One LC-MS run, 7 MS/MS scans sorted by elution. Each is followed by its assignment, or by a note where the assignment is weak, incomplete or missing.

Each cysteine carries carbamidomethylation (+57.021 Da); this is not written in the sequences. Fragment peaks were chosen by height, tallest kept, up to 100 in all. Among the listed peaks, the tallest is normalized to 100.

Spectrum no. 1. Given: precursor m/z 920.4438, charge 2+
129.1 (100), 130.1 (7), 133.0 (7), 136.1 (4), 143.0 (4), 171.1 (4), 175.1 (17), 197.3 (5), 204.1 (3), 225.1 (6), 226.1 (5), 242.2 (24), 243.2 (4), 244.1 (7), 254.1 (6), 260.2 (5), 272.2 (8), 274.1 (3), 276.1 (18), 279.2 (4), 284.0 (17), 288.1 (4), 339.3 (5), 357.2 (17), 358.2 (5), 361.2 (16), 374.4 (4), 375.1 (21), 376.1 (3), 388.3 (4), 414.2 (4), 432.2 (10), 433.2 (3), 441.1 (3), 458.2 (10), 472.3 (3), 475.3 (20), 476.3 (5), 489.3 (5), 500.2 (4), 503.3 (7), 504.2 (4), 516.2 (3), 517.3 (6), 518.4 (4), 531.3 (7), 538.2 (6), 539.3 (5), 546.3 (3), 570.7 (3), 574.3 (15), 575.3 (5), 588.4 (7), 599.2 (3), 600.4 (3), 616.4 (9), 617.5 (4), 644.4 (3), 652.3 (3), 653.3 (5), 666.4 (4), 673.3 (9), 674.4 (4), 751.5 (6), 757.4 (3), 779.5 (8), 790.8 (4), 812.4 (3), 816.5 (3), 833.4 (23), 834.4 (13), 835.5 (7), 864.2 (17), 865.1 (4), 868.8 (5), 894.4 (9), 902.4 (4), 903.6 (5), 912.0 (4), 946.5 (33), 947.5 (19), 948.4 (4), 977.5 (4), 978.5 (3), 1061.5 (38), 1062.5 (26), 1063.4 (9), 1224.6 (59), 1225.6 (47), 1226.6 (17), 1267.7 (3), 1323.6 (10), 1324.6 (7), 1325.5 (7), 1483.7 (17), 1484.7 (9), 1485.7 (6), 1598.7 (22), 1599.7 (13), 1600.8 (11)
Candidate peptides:
1. LKDCVYDLCVVNGER [99%]
Elemental formula: C77H126N22O26S2 | Calculated monoisotopic mass: 1838.8655 Da | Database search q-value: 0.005 | Neutral mass: 1838.873 Da | Residues the ladder does not order: G13-E14
Explained peaks: 136.1 Imm-Y, 175.1 y1, 225.1 b2-NH3, 242.2 b2, 339.3 b3-H2O, 357.2 b3, 358.2 b3 M+1, 361.2 y3, 458.2 y4-NH3, 475.3 y4, 476.3 y4 M+1, 489.3 a4, 500.2 b4-NH3, 517.3 b4, 531.3 y9^2+, 574.3 y5, 575.3 y5 M+1, 588.4 a5, 599.2 b5-NH3, 616.4 b5, 617.5 b5 M+1, 673.3 y6, 674.4 y6 M+1, 779.5 b6, 816.5 y7-NH3, 833.4 y7, 834.4 y7 M+1, 864.2 y14^2+, 894.4 b7, 946.5 y8, 947.5 y8 M+1, 1061.5 y9, 1062.5 y9 M+1, 1224.6 y10, 1225.6 y10 M+1, 1323.6 y11, 1324.6 y11 M+1, 1483.7 y12, 1484.7 y12 M+1, 1598.7 y13, 1599.7 y13 M+1

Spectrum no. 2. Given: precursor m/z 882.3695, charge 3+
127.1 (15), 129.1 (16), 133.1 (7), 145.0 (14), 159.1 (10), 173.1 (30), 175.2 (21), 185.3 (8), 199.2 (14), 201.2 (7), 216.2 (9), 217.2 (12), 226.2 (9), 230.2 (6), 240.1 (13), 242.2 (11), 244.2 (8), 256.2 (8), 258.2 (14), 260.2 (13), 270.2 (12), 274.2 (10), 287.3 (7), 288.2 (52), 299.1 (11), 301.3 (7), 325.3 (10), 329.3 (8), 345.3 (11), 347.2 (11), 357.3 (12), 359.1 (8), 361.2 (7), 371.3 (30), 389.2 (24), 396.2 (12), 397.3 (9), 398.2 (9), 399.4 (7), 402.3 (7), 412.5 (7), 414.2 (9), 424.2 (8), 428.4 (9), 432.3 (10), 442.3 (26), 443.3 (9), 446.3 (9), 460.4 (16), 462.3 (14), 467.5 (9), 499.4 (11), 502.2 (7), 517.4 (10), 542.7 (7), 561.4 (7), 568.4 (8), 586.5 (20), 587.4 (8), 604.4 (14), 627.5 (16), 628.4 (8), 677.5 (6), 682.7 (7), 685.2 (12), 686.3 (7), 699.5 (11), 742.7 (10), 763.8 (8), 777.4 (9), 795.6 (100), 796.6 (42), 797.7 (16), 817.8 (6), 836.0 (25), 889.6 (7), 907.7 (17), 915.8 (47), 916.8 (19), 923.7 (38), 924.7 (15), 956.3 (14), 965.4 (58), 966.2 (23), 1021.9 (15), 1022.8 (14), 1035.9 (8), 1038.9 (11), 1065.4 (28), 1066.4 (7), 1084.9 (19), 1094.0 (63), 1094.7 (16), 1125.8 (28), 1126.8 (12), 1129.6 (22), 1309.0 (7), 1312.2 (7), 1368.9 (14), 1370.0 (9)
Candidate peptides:
1. N[+0.9840]GDTAGSIVCGEDGWSDKPACYER [80%]
2. anything else [20%]
Neutral mass: 2644.087 Da
Explained peaks: 173.1 b2, 175.2 y1, 287.3 y2-NH3, 288.2 b3, 371.3 b4-H2O, 389.2 b4, 442.3 b5-H2O, 443.3 b5-H2O M+1, 460.4 b5, 467.5 y3, 499.4 b6-H2O, 517.4 b6, 586.5 b7-H2O, 604.4 b7, 627.5 y4, 628.4 y4 M+1, 685.2 y11^2+, 699.5 b8-H2O, 742.7 y12^2+, 795.6 y6, 796.6 y6 M+1, 915.8 y15^2+, 923.7 y7, 924.7 y7 M+1, 965.4 y16^2+, 1038.9 y8, 1065.4 y18^2+, 1125.8 y9, 1126.8 y9 M+1, 1368.9 y11, 1370.0 y11 M+1

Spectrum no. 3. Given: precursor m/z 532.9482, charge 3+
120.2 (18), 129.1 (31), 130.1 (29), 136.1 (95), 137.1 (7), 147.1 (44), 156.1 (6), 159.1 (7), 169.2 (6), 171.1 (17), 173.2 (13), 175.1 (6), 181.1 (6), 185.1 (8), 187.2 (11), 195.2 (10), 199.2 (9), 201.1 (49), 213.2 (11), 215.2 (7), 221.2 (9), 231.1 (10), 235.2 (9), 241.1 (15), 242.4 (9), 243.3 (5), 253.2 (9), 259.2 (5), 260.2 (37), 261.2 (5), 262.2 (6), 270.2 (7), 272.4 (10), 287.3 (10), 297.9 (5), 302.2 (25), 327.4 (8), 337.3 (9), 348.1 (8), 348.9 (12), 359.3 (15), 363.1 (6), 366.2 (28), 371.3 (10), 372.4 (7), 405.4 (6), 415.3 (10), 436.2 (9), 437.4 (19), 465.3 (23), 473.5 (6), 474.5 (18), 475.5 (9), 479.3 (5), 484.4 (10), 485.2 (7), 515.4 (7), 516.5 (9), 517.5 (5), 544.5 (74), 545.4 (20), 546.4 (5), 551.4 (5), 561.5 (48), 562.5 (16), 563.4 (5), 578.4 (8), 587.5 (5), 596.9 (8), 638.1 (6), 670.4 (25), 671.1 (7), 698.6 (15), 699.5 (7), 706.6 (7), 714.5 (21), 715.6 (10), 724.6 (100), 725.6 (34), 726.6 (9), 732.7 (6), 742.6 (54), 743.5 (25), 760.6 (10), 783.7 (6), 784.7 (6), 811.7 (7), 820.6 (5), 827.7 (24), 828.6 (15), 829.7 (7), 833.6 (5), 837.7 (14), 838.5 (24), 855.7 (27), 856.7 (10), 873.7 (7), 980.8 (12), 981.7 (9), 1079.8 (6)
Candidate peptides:
1. EEFRPTIYSN[+0.9840]VIK [98%]
Elemental formula: C73H113N17O23 | Calculated monoisotopic mass: 1595.8195 Da | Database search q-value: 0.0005 | Neutral mass: 1595.823 Da | Residues the ladder does not order: F3-T6
Explained peaks: 120.2 Imm-F, 129.1 y1-H2O, 136.1 Imm-Y, 147.1 y1, 242.4 y2-H2O, 259.2 b2, 260.2 y2, 359.3 y3, 363.1 y6^2+, 437.4 b7^2+, 474.5 y4, 544.5 b4-H2O or y5-NH3, 561.5 y5, 670.4 y11^2+, 724.6 y6, 725.6 y6 M+1, 760.6 b6, 837.7 y7, 873.7 b7

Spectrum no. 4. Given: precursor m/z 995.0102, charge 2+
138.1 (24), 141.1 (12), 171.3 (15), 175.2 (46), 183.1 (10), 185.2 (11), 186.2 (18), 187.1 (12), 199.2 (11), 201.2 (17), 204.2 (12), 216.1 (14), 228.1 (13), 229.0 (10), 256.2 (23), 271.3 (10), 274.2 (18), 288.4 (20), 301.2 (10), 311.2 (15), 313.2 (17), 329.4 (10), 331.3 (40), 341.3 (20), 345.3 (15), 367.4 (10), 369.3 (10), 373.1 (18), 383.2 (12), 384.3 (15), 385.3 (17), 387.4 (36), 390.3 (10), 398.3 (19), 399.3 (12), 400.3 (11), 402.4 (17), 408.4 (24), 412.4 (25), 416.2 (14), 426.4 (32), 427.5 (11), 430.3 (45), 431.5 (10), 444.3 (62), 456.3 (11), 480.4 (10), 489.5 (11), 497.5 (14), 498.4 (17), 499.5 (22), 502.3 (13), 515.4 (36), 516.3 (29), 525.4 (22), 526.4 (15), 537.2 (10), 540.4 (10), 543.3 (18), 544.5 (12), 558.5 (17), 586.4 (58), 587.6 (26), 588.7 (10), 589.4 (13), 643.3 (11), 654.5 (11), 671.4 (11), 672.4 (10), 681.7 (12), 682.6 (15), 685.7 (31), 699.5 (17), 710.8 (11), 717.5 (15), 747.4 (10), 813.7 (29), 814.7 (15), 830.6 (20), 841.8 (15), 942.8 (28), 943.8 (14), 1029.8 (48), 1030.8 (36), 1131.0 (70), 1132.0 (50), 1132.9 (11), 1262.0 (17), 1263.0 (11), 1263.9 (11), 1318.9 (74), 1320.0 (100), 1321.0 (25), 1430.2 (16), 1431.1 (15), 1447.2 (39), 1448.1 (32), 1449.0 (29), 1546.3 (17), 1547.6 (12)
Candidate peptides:
1. IGGTN[+0.9840]VQGMTSEQVAQVLR [98%]
Elemental formula: C82H141N25O30S | Calculated monoisotopic mass: 1987.9997 Da | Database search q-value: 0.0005 | Neutral mass: 1988.006 Da | Residues the ladder does not order: I1-G2, G3-T4
Explained peaks: 171.3 b2, 175.2 y1, 271.3 y2-NH3, 288.4 y2, 329.4 b4, 387.4 y3, 426.4 b5-H2O, 444.3 b5, 497.5 y4-H2O, 498.4 y4-NH3, 515.4 y4, 525.4 b6-H2O, 543.3 b6, 586.4 y5, 587.6 y5 M+1, 654.5 b7-NH3, 671.4 b7, 685.7 y6, 813.7 y7, 814.7 y7 M+1, 942.8 y8, 943.8 y8 M+1, 1029.8 y9, 1030.8 y9 M+1, 1131.0 y10, 1132.0 y10 M+1, 1262.0 y11, 1263.0 y11 M+1, 1318.9 y12, 1447.2 y13, 1448.1 y13 M+1

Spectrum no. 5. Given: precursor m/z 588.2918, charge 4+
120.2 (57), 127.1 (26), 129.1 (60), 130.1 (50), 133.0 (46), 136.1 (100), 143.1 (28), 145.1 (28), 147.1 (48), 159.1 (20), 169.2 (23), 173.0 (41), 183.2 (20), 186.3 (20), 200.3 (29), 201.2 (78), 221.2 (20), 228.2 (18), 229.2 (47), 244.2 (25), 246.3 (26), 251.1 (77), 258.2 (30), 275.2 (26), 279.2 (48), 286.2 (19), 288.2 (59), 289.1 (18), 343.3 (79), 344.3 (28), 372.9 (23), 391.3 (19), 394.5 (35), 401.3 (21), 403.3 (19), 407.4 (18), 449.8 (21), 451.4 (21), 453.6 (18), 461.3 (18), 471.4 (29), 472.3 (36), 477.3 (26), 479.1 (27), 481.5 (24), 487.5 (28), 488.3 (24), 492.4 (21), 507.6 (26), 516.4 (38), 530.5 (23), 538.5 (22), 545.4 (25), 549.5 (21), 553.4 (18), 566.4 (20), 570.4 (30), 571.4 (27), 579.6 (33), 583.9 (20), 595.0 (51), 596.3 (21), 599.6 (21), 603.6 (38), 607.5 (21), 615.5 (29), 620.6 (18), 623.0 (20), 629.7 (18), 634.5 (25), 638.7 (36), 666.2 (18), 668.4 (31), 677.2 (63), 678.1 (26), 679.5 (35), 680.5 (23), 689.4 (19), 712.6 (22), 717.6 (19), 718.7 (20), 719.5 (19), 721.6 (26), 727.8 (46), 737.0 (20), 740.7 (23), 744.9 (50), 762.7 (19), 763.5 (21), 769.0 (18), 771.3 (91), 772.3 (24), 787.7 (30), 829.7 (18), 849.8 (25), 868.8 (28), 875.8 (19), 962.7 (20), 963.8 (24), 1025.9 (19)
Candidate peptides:
1. DGN[+0.9840]IDYMSTFQDLHIQKPVK [95%]
Elemental formula: C104H160N26O34S | Calculated monoisotopic mass: 2349.1311 Da | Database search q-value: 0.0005 | Neutral mass: 2349.138 Da | Residues the ladder does not order: D1-G2, Q11-D12
Explained peaks: 120.2 Imm-F, 136.1 Imm-Y, 145.1 a2, 147.1 y1, 173.0 b2, 228.2 y2-H2O, 246.3 y2, 288.2 b3, 343.3 y3, 401.3 b4, 471.4 y4, 516.4 b5, 599.6 y5, 603.6 y10^2+, 677.2 y11^2+, 679.5 b6, 712.6 y6, 727.8 y12^2+, 771.3 y13^2+, 849.8 y7, 962.7 y8

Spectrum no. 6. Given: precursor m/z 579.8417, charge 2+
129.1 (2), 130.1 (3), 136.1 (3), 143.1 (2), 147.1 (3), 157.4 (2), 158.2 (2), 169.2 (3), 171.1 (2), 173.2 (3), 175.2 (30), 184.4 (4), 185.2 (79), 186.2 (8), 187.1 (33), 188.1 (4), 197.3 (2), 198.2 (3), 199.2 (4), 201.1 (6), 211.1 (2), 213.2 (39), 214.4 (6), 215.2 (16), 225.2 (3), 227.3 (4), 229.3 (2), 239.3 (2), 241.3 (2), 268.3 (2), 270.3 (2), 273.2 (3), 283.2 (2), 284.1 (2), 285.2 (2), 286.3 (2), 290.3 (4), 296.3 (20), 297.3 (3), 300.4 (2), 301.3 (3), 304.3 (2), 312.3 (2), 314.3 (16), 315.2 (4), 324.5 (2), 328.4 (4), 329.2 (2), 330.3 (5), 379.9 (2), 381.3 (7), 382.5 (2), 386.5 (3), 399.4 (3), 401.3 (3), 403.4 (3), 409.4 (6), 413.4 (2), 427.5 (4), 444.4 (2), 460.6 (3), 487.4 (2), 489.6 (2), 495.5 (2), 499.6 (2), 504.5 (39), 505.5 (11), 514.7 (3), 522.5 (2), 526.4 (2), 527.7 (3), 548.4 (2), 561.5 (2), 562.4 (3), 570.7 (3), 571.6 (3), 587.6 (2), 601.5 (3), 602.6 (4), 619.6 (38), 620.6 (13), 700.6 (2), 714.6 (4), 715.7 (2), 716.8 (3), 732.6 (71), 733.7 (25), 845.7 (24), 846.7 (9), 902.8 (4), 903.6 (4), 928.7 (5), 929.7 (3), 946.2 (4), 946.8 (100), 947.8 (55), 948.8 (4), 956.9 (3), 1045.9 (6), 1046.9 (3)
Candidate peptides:
1. LVTLLN[+0.9840]TLDR [99%]
Elemental formula: C51H91N13O17 | Calculated monoisotopic mass: 1157.6656 Da | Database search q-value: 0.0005 | Neutral mass: 1157.669 Da | Residues the ladder does not order: none
Explained peaks: 175.2 y1, 185.2 a2, 213.2 b2, 290.3 y2, 296.3 b3-H2O, 314.3 b3, 403.4 y3, 427.5 b4, 487.4 y4-NH3, 504.5 y4, 505.5 y4 M+1, 601.5 y5-H2O, 619.6 y5, 620.6 y5 M+1, 714.6 y6-H2O, 732.6 y6, 733.7 y6 M+1, 845.7 y7, 846.7 y7 M+1, 928.7 y8-H2O, 946.8 y8, 947.8 y8 M+1, 1045.9 y9, 1046.9 y9 M+1

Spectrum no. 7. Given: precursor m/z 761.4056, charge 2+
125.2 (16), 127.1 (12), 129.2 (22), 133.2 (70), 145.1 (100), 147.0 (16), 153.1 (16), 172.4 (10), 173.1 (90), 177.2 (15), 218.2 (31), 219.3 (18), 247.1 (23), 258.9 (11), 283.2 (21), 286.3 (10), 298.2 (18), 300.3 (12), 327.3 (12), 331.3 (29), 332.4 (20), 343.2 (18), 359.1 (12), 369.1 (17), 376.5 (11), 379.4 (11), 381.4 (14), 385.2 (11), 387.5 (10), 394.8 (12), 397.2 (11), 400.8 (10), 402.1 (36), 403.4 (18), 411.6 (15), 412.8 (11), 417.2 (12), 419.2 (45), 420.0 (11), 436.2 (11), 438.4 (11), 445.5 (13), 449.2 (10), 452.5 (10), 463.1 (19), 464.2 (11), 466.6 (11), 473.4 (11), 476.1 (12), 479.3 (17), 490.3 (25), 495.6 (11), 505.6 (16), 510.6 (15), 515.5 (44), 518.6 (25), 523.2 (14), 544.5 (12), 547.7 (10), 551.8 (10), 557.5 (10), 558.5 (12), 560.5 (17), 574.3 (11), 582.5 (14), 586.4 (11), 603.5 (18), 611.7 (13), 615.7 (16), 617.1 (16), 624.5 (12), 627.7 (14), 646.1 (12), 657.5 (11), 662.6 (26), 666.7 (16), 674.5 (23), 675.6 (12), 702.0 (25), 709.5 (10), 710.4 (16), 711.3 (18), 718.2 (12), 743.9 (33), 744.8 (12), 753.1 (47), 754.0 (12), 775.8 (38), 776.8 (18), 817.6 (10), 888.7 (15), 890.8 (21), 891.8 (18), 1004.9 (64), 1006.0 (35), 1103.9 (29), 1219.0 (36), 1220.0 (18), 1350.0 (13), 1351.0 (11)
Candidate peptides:
1. TAMN[+0.9840]VNDLFLAIAK [98%]
Elemental formula: C68H112N16O21S | Calculated monoisotopic mass: 1520.7909 Da | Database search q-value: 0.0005 | Neutral mass: 1520.797 Da | Residues the ladder does not order: L10-A11, A13-K14
Explained peaks: 145.1 a2, 173.1 b2, 218.2 y2, 286.3 b3-H2O, 331.3 y3, 419.2 b4, 515.5 y5, 518.6 b5, 662.6 y6, 711.3 y13^2+, 775.8 y7, 776.8 y7 M+1, 890.8 y8, 1004.9 y9, 1006.0 y9 M+1, 1103.9 y10, 1219.0 y11, 1220.0 y11 M+1, 1350.0 y12, 1351.0 y12 M+1

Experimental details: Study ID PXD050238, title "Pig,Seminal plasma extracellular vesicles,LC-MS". Taxon: Sus scrofa domesticus. Recorded for this sample: strain: Yorkshire; material: seminal plasma extracellular vesicles; extract: ultracentrifugation-isolated vesicles, urea lysis, FASP trypsin digest. Digestion of the proteins employed trypsin. MS2 spectra: HCD, acquired on Orbitrap Fusion. Fragments were measured at unit resolution, so match them within 0.5 m/z.